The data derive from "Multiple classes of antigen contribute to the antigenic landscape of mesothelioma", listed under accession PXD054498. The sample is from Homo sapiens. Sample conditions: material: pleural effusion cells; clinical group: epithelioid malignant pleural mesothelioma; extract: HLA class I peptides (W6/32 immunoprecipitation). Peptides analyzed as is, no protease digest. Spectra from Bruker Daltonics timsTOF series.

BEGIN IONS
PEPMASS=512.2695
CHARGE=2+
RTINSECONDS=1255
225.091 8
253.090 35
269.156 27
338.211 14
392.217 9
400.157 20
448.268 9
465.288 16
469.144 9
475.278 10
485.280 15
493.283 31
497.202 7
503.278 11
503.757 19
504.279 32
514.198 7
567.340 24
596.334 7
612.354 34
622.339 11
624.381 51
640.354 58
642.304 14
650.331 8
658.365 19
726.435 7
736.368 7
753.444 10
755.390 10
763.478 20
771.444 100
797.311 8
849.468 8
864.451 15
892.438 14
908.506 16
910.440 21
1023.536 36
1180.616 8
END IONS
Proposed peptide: DHFGGKLHL
Conf.: 99%
Competing matches: -
Molecular formula: C47H70N14O12
Intensity explained: 52%
Labelled peaks: 225.09 (a2); 253.09 (b2); 269.16 (y2); 400.16 (b3); 503.28 (precursor-H2O 2+); 503.76 (precursor-NH3 2+); 514.20 (b5); 567.34 (y5); 624.38 (y6); 642.30 (b6); 755.39 (b7); 771.44 (y7); 864.45 (a8); 892.44 (b8); 908.51 (y8); 1023.54 (precursor)